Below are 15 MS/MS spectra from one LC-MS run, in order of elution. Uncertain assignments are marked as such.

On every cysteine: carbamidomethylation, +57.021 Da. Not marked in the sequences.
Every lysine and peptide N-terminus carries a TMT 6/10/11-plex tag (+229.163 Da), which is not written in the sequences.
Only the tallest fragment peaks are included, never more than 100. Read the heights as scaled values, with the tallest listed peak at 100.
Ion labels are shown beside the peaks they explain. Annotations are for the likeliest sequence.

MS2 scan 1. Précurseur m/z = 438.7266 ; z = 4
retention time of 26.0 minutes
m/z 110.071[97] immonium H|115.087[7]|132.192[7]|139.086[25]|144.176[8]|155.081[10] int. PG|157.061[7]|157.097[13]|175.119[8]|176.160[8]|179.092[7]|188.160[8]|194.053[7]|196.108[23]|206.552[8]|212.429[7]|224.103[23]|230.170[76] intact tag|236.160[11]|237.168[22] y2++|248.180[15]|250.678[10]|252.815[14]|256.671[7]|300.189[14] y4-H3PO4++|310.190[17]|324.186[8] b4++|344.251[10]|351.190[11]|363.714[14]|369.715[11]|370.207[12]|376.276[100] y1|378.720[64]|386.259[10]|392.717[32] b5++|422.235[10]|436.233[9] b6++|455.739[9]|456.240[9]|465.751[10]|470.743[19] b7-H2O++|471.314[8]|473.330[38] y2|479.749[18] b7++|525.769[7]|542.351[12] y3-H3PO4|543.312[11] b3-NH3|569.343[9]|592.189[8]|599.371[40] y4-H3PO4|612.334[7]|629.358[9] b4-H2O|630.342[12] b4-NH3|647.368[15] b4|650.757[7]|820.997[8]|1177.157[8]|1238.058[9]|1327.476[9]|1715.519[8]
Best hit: RSSSHSSPGS[Phospho]PK (0.98)
Modifications: phosphorylation on S10
Elemental formula: C64[13C]8H121N20[15N]2O26P
Calculated monoisotopic mass: 1750.8769 Da
Protein: Zinc finger CCHC domain-containing protein 8 (ZCCHC8, Q6NZY4)
Residues: 418-429
Order taken from the database: R1-S4, P8-S10

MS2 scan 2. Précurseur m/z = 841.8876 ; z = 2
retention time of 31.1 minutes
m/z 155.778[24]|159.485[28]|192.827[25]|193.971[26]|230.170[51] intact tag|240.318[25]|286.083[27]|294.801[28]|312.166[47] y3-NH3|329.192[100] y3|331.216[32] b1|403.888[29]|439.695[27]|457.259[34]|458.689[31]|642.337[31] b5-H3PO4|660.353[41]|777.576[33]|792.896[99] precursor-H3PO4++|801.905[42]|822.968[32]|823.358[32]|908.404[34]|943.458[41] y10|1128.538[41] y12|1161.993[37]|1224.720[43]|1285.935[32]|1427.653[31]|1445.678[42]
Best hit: TGS[Phospho]GQGPSSTGQPGR (0.85)
Modifications: phosphorylation on S3
Elemental formula: C61[13C]4H109N21[15N]O28P
Calculated monoisotopic mass: 1681.7624 Da
Protein: Protein AHNAK2 (AHNAK2, Q8IVF2)
Residues: 330-344
Order taken from the database: G2-S3, G4-Q5, G6-Q12, P13-R15

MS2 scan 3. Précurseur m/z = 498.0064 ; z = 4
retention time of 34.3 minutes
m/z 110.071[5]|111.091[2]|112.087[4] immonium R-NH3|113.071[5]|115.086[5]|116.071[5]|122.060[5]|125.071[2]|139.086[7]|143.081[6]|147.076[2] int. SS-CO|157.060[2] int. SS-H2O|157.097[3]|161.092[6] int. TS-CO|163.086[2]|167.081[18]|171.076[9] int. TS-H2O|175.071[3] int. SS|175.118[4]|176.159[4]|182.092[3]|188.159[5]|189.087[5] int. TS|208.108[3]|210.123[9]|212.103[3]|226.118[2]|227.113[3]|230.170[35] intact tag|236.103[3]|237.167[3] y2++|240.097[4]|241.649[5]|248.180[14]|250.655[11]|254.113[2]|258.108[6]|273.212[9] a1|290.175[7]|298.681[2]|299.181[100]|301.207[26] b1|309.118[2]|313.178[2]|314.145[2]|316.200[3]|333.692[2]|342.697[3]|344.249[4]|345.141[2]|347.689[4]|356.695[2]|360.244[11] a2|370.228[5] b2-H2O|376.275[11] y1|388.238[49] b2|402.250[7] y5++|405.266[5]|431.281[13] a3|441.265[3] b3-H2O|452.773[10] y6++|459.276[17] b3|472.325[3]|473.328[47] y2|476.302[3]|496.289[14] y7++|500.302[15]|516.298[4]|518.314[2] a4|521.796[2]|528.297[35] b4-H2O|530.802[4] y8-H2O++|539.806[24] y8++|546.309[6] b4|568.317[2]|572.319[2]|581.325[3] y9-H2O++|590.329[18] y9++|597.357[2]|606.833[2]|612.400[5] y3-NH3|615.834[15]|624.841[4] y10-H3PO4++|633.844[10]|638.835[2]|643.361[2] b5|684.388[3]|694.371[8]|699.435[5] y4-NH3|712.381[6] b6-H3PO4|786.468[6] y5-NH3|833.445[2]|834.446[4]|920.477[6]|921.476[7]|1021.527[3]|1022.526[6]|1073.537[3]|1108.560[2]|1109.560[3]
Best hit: ASASPS[Phospho]TSSTSSRPK (0.65) / ASAS[Phospho]PSTSSTSSRPK (0.25) / ASASPSTS[Phospho]STSSRPK (0.05)
The doubt is over which residue is modified.
Protein: Phosphatase and actin regulator 2 (PHACTR2, O75167)
Residues: 234-248

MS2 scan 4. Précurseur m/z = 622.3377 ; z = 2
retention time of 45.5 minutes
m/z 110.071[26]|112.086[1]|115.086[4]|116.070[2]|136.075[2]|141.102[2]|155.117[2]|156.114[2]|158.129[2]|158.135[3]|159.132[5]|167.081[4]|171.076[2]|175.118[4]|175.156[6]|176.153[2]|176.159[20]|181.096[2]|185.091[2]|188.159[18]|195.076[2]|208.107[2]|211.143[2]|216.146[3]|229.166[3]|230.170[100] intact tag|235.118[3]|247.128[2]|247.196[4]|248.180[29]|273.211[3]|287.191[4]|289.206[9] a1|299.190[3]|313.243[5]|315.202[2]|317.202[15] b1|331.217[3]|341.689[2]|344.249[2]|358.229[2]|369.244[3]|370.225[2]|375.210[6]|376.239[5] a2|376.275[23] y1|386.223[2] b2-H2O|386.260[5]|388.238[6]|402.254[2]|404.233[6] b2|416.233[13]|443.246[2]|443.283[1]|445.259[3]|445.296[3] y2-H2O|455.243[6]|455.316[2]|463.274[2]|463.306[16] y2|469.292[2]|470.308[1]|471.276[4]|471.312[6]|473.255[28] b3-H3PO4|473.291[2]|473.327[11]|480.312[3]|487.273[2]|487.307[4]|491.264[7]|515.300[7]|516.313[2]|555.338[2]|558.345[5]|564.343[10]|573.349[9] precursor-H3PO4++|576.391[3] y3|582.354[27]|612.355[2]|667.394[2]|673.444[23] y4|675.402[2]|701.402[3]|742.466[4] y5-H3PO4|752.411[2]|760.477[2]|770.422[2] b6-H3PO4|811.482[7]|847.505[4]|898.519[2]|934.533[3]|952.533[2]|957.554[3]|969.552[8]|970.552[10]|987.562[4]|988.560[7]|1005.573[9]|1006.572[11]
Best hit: SSS[Phospho]PLSK (0.95)
Modifications: phosphorylation on S3
Elemental formula: C45[13C]8H93N10[15N]2O19P
Calculated monoisotopic mass: 1242.6627 Da
Order taken from the database: none

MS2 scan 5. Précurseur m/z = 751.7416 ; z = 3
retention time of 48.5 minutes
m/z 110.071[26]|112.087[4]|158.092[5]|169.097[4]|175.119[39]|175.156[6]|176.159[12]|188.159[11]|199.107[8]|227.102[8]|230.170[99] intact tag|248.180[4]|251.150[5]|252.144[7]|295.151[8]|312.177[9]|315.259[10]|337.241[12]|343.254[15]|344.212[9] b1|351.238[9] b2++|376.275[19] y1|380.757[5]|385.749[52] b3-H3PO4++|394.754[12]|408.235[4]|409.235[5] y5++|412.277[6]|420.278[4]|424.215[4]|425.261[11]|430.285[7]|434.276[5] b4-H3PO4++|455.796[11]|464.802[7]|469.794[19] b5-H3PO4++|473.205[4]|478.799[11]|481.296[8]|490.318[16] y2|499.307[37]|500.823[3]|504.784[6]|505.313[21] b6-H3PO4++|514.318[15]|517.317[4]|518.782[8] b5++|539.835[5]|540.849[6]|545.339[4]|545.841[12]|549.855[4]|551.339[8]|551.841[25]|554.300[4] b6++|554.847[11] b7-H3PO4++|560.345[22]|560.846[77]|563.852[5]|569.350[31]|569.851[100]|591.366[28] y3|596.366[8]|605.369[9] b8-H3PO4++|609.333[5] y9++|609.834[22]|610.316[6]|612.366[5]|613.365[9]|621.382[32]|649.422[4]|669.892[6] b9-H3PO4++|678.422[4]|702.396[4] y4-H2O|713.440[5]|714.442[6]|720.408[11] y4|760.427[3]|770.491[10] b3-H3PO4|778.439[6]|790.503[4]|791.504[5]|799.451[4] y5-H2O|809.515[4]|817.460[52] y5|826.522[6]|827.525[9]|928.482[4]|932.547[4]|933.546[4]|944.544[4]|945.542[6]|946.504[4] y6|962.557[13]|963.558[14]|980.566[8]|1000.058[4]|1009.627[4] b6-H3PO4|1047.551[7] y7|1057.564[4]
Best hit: NKS[Phospho]PAAVTEPETNK (0.99)
Modifications: phosphorylation on S3
Elemental formula: C86[13C]12H165N21[15N]3O33P
Calculated monoisotopic mass: 2252.2022 Da
Protein: Katanin p60 ATPase-containing subunit A1 (KATNA1, O75449)
Residues: 168-181
Order taken from the database: S3-A5

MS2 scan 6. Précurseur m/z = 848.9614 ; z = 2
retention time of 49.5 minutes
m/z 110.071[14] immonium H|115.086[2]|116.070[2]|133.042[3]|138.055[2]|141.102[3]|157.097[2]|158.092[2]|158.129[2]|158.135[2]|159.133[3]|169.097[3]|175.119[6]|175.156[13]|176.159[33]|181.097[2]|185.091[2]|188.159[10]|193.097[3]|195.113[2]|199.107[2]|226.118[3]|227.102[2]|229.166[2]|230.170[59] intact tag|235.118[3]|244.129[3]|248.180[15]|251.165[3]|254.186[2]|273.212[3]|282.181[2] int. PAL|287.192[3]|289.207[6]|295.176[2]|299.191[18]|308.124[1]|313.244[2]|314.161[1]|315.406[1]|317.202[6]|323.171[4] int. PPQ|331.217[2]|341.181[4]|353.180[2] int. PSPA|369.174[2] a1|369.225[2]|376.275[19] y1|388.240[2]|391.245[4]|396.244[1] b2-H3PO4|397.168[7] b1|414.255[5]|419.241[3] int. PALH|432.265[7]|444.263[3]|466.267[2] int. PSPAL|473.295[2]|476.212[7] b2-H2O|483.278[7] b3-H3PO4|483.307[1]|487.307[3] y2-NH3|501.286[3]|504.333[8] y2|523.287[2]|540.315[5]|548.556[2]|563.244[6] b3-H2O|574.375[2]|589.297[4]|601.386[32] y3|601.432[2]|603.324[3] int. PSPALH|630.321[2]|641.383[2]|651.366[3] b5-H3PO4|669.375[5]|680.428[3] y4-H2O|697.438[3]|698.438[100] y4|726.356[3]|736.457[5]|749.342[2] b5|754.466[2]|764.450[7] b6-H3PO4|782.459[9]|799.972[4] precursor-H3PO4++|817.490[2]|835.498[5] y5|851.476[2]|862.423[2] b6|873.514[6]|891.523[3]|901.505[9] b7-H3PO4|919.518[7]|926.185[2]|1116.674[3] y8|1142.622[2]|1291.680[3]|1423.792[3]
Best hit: S[Phospho]PSPALHPPQK (0.75) / SPS[Phospho]PALHPPQK (0.25)
The doubt is over which residue is modified.
Protein: 3'-5' RNA helicase YTHDC2 (YTHDC2, Q9H6S0)
Residues: 1221-1231

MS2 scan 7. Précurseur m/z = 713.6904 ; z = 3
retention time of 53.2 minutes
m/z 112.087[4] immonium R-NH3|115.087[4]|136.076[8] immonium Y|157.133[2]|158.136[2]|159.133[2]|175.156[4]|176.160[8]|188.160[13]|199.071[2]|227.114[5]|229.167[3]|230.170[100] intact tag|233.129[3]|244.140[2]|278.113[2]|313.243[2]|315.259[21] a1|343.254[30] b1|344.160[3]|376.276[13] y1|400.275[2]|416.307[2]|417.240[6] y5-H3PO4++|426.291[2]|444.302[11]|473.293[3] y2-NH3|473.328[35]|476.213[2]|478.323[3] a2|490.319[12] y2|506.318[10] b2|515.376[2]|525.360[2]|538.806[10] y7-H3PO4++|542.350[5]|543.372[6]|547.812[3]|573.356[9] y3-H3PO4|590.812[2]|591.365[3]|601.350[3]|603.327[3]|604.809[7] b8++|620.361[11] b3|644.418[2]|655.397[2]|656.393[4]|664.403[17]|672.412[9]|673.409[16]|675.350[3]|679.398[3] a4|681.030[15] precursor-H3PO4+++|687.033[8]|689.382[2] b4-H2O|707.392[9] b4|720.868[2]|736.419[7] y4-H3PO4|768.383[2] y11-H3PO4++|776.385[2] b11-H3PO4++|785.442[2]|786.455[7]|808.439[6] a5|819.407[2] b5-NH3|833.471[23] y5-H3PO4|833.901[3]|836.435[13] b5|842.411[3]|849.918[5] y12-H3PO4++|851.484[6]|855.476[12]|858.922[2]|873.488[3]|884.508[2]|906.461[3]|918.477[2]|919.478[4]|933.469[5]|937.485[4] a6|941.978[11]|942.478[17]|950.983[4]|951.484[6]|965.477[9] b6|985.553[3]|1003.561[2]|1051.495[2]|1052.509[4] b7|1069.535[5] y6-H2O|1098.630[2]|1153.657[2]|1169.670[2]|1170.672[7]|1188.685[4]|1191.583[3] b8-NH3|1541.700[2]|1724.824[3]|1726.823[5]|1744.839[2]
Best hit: LYNSEESRPYT[Phospho]NK (0.98)
Modifications: phosphorylation on T11
Elemental formula: C85[13C]8H146N21[15N]2O32P
Calculated monoisotopic mass: 2138.0451 Da
Protein: Cyclin-dependent kinase 12 (CDK12, Q9NYV4)
Residues: 883-895
Order taken from the database: P9-T11

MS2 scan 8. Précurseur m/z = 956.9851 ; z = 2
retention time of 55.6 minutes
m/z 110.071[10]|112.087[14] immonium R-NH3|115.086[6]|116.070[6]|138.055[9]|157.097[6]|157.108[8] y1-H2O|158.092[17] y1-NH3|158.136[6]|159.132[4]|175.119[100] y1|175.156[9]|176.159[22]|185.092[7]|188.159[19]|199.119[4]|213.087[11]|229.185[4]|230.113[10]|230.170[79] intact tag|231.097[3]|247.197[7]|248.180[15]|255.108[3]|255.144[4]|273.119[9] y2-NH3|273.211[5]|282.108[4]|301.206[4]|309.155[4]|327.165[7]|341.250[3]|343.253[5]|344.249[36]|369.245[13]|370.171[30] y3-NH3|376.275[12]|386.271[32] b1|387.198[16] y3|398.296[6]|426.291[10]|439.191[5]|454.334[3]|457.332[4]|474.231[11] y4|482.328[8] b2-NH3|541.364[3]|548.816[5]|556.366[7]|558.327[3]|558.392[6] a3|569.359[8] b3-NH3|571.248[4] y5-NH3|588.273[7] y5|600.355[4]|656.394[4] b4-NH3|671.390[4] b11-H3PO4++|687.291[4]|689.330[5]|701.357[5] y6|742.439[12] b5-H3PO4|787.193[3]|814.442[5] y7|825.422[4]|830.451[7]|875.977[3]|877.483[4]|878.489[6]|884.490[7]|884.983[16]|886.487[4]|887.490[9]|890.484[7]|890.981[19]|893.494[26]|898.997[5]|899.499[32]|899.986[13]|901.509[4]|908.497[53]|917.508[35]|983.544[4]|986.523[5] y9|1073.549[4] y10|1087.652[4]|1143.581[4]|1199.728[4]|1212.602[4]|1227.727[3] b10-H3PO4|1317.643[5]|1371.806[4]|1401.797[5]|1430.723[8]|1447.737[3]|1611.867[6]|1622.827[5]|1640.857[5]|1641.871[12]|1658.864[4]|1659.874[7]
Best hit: RLSSS[Phospho]SATLLNSPDR (0.75) / RLSS[Phospho]SSATLLNSPDR (0.10)
The doubt is over which residue is modified.
Protein: Ensconsin (MAP7, Q14244)
Residues: 198-212

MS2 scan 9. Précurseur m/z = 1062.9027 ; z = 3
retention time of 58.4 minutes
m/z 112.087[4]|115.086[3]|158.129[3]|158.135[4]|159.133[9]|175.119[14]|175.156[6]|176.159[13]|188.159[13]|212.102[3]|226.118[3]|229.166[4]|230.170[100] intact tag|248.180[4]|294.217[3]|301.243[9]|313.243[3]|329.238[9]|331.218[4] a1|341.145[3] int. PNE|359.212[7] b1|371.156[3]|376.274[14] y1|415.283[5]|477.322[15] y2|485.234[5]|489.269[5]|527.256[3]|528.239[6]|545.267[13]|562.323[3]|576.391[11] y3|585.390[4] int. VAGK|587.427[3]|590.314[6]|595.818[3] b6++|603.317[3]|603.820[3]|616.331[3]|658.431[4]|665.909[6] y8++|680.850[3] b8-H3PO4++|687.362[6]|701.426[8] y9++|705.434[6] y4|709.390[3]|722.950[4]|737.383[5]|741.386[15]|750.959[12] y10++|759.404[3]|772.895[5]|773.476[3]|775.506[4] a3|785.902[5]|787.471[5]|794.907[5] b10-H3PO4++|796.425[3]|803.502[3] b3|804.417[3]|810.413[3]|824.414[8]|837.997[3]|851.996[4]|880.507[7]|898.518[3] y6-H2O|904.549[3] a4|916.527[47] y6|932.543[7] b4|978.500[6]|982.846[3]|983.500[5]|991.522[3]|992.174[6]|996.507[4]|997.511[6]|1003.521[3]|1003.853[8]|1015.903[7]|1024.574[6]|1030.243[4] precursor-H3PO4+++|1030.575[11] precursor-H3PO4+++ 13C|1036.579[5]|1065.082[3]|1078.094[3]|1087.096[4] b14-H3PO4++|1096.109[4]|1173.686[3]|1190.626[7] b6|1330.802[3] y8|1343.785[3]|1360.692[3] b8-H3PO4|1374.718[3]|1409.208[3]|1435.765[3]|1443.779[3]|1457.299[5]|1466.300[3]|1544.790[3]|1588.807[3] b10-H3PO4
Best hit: ESKEEETS[Phospho]IDVAGKPNEVTK (0.65) / ESKEEET[Phospho]SIDVAGKPNEVTK (0.35)
The doubt is over which residue is modified.
Protein: Monocarboxylate transporter 1 (SLC16A1, P53985)
Residues: 460-479

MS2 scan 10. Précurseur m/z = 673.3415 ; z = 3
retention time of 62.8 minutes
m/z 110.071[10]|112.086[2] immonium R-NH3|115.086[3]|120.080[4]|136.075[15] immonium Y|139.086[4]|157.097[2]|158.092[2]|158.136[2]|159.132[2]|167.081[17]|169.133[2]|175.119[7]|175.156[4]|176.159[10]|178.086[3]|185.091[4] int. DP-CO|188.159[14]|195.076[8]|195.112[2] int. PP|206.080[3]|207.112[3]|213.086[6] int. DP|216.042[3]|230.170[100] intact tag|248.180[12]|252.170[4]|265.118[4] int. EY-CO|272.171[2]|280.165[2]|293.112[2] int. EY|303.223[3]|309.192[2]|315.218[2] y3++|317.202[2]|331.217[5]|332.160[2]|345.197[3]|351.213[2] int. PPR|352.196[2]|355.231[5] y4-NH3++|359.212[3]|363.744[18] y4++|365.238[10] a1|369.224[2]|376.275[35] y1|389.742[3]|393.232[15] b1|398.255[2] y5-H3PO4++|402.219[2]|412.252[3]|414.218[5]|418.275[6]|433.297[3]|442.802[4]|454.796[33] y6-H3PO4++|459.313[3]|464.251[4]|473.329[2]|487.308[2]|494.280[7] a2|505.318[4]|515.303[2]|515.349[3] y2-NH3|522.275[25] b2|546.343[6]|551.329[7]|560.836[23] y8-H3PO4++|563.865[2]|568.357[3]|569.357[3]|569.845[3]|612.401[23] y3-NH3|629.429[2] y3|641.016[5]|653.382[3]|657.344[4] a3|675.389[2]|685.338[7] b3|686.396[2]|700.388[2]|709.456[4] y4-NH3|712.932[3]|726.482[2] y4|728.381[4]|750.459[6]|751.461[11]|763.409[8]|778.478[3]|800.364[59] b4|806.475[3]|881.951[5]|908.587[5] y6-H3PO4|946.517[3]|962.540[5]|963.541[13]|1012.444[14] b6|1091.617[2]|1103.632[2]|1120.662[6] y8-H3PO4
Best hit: YEYDPDIS[Phospho]PPRK (0.99)
Modifications: phosphorylation on S8
Elemental formula: C83[13C]8H139N18[15N]2O29P
Calculated monoisotopic mass: 2016.9964 Da
Protein: BUD13 homolog (BUD13, Q9BRD0)
Residues: 318-329
Order taken from the database: P5-D6, I7-S8, P10-R11

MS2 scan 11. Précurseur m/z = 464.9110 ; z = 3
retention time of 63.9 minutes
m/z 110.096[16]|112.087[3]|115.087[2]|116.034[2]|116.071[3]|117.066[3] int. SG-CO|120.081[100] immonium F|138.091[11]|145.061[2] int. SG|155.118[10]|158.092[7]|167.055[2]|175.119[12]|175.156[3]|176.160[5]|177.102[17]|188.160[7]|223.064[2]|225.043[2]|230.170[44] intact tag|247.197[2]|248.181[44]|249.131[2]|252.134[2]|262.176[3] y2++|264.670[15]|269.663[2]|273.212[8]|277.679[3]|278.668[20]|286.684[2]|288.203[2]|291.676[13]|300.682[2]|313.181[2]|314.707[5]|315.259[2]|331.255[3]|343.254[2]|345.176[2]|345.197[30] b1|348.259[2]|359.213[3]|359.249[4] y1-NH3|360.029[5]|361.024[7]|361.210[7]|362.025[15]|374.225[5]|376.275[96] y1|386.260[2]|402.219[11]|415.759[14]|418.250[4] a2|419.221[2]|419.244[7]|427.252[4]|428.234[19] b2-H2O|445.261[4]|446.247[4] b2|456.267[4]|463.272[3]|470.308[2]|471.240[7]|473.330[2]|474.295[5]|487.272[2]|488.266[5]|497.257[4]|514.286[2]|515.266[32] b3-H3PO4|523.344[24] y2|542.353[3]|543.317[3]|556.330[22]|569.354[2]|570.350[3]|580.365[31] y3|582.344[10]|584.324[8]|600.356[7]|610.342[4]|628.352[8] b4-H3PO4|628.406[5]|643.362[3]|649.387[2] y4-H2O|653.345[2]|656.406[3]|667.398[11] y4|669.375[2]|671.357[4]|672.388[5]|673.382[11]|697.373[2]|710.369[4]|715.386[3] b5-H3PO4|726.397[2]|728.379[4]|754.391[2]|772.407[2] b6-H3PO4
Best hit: DTS[Phospho]LSGFK (0.90) / DT[Phospho]SLSGFK (0.05)
The doubt is over which residue is modified.
Modifications: phosphorylation on S3
Elemental formula: C53[13C]8H100N11[15N]2O21P
Calculated monoisotopic mass: 1391.7103 Da
Protein: Solute carrier family 12 member 7 (SLC12A7, Q9Y666)
Residues: 995-1002
Order taken from the database: S3-L4

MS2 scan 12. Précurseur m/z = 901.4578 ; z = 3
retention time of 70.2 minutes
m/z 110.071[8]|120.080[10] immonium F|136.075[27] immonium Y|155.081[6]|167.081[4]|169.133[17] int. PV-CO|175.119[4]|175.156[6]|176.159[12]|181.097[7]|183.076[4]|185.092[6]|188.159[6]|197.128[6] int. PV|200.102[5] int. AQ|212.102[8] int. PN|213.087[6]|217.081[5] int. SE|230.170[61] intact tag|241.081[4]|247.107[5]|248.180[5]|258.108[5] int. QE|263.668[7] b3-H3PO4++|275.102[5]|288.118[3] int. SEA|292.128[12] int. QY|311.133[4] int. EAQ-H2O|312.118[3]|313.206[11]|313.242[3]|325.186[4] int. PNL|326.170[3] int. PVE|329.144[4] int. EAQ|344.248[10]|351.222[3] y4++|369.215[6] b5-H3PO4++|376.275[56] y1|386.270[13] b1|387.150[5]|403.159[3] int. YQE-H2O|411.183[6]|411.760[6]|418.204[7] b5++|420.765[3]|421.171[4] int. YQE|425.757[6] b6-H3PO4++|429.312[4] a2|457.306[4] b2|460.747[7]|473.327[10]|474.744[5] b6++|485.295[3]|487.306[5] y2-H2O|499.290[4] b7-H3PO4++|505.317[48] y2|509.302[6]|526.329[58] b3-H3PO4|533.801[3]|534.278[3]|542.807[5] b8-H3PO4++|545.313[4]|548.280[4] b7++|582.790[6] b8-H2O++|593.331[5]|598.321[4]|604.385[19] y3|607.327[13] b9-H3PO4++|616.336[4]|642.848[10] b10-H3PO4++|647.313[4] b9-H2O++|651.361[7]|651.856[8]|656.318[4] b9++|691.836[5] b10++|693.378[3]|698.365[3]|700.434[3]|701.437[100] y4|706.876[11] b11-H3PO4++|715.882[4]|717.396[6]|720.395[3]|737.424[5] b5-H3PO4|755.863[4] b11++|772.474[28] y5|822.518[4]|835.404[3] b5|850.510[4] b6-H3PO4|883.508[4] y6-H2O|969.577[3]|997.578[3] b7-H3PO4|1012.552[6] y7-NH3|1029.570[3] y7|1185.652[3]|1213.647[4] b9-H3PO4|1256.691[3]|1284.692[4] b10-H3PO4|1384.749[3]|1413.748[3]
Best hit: RAS[Phospho]PNLFSEAQYQEAPVEK (0.99)
Modifications: phosphorylation on S3
Elemental formula: C111[13C]8H187N28[15N]2O39P
Calculated monoisotopic mass: 2701.3518 Da
Protein: Centrosomal P4.1-associated protein (CPAP, Q9HC77)
Residues: 258-276
Order taken from the database: S3-N5, S8-E9, Q13-E14

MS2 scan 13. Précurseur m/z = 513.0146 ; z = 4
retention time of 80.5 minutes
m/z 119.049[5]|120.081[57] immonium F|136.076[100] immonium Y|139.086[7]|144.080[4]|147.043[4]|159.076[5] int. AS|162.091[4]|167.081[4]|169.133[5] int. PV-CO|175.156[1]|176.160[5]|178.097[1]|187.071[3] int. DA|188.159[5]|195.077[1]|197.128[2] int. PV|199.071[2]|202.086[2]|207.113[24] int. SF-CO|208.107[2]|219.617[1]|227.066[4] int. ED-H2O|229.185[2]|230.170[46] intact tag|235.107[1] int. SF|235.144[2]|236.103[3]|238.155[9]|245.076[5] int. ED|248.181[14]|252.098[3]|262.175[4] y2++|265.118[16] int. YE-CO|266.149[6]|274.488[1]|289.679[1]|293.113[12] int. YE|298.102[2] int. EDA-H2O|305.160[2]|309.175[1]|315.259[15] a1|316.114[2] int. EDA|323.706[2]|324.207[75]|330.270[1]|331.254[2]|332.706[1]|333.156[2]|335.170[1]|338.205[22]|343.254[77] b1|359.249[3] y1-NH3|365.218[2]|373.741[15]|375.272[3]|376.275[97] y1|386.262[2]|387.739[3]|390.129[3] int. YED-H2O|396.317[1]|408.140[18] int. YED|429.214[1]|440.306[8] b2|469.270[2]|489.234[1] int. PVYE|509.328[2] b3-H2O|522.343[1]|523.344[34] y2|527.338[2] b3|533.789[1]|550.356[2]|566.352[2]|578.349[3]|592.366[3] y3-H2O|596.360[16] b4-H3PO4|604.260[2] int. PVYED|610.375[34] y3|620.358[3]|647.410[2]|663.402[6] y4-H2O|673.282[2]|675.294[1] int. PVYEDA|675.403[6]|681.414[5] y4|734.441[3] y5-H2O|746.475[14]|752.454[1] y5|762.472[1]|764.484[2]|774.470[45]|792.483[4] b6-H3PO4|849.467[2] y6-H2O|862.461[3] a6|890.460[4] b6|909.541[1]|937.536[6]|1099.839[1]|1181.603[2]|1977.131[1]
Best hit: LPSS[Phospho]PVYEDAASFK (0.98)
Modifications: phosphorylation on S4
Elemental formula: C85[13C]8H144N17[15N]2O30P
Calculated monoisotopic mass: 2048.0273 Da
Protein: Src substrate cortactin (CTTN, Q14247)
Residues: 415-428
Order taken from the database: S4-V6, Y7-D9

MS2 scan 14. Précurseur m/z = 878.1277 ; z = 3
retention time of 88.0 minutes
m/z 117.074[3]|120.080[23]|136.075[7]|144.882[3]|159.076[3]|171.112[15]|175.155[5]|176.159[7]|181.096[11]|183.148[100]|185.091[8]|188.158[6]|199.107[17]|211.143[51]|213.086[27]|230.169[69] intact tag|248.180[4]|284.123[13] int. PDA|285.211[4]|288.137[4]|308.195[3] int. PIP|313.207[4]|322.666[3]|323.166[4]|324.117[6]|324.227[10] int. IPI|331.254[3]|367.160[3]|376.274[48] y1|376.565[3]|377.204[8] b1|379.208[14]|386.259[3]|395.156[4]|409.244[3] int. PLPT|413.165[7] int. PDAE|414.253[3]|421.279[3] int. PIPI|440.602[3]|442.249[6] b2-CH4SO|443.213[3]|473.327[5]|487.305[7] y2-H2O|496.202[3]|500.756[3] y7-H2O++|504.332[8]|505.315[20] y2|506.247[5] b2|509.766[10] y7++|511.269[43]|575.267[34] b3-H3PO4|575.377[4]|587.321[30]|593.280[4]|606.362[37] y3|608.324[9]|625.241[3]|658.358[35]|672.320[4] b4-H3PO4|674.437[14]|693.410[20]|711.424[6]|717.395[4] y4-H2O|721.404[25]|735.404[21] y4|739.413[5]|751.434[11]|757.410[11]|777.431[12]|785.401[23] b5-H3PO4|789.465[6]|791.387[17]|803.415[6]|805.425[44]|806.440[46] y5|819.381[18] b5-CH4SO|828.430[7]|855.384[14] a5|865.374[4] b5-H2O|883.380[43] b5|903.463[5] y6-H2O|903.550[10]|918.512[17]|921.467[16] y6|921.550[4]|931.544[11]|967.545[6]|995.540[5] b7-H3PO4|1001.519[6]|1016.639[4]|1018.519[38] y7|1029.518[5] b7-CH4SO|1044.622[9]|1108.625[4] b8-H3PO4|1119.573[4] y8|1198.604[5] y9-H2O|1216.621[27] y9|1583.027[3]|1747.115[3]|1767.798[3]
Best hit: M[Oxidation]ES[Phospho]PIPILPLPTPDAETEK (0.99)
Modifications: oxidation on M1 and phosphorylation on S3
Elemental formula: C109[13C]8H193N22[15N]2O39PS
Calculated monoisotopic mass: 2631.3524 Da
Protein: Septin-5 (SEPTIN5, Q99719)
Residues: 325-343
Order taken from the database: S3-I5, P6-L10

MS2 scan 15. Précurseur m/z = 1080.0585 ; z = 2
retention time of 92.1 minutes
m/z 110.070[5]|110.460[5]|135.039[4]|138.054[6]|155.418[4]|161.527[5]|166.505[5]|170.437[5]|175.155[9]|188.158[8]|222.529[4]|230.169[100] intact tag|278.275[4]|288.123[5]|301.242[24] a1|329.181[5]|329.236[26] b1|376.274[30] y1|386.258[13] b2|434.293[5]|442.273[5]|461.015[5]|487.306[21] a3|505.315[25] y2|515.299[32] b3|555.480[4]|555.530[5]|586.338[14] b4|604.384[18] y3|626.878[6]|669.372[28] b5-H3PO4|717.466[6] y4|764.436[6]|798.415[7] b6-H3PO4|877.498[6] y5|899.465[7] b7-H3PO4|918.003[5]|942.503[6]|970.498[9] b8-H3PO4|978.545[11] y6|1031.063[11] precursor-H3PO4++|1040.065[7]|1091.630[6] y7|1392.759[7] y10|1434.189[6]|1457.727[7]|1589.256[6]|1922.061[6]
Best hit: VGEAT[Phospho]ETALTCLVEK (0.95)
Modifications: phosphorylation on T5
Elemental formula: C84[13C]8H158N19[15N]2O33PS
Calculated monoisotopic mass: 2158.0998 Da
Order taken from the database: E6-A8

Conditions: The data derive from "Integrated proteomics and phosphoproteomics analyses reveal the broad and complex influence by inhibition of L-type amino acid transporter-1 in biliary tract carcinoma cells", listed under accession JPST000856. Material from Homo sapiens was analysed. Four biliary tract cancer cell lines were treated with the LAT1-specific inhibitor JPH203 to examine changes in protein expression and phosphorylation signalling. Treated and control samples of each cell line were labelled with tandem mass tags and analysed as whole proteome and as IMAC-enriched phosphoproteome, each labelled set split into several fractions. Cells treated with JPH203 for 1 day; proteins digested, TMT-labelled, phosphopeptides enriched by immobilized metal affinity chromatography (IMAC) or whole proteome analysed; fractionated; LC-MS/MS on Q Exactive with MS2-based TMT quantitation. Protease: trypsin. Acquisition instrument: Q Exactive.